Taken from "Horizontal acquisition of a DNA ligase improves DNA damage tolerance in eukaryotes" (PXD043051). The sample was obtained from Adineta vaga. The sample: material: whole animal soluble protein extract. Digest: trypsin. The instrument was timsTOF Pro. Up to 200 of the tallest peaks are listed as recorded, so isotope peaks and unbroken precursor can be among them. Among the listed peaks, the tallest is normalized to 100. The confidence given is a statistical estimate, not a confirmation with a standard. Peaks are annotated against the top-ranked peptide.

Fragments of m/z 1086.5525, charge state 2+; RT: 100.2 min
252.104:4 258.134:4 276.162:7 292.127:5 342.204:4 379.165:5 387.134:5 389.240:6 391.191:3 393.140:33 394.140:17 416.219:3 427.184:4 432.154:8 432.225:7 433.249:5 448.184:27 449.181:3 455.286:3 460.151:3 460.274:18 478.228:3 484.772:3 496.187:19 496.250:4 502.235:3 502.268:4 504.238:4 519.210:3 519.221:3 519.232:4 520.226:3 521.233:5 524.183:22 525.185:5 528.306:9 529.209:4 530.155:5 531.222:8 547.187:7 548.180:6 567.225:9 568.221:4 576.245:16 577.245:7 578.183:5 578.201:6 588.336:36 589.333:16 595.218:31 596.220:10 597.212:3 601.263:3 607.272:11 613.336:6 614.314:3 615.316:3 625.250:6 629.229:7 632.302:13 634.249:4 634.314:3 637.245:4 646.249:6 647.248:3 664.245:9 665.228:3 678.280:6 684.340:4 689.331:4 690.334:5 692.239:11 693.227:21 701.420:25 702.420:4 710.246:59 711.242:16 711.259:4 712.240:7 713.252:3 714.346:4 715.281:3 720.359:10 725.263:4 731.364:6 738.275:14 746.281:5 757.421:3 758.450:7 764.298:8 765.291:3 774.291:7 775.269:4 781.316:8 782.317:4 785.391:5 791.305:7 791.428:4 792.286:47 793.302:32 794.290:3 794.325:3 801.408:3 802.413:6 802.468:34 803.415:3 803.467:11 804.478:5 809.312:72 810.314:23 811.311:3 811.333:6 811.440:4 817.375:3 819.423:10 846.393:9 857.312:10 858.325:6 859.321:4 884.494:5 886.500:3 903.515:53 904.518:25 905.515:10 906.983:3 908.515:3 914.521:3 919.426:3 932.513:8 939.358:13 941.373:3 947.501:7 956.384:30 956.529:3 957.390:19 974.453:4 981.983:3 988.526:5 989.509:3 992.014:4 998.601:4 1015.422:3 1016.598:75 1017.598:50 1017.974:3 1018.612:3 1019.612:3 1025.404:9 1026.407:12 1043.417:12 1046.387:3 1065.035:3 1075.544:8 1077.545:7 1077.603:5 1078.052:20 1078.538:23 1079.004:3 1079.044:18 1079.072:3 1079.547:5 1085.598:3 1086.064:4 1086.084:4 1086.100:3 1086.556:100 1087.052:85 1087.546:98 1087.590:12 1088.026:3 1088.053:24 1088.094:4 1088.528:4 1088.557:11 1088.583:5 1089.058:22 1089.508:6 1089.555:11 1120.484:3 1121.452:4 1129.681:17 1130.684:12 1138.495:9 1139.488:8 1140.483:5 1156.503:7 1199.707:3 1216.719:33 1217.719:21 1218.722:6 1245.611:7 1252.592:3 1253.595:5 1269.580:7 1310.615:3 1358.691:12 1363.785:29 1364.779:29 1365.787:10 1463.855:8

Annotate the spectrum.
389.240	y(3) +LEK
460.274	y(4) +A
588.336	y(5) +Q
701.420	y(6) +L
802.468	y(7) +T
903.515	y(8) +T
1016.598	y(9) +I
1129.681	y(10) +I
1216.719	y(11) +S
1363.785	y(12) +F
947.501	y(17)^2
393.140	b(3) +YDN
524.183	b(4) +M
595.218	b(5) +A
710.246	b(6) +D
809.312	b(7) +V
956.384	b(8) +F
1043.417	b(9) +S
1156.503	b(10) +I
1269.580	b(11) +I
692.239	b(6)-H2O
791.305	b(7)-H2O
792.286	b(7)-NH3
939.358	b(8)-NH3
1025.404	b(9)-H2O
1138.495	b(10)-H2O
496.187	a(4)
567.225	a(5)
781.316	a(7)
1015.422	a(9)
1077.545	precursor-H2O^2
1086.556	precursor^2
432.154	internal-DNMA
394.140	b(3) isotope
525.185	b(4) isotope
596.220	b(5) isotope
702.420	y(6) isotope
782.317	a(7) isotope
803.467	y(7) isotope
804.478	y(7) 2nd isotope
810.314	b(7) isotope
811.311	b(7) 2nd isotope
904.518	y(8) isotope
905.515	y(8) 2nd isotope
957.390	b(8) isotope
1017.598	y(9) isotope
1087.052	precursor^2 isotope
1087.546	precursor^2 2nd isotope
1088.053	precursor^2 3rd isotope
1130.684	y(10) isotope
1217.719	y(11) isotope
1218.722	y(11) 2nd isotope
1364.779	y(12) isotope
1365.787	y(12) 2nd isotope

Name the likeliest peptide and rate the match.
- YDNMADVFSIITTLQALEK | near certain, 99%
Likely also present: NYDGDVQSDIVAQGYGSLGLMSSVLIC(cam)PDGK [z=3] - y(5) 576.245, y(6) 689.331, y(7) 802.413, y(10) 1075.544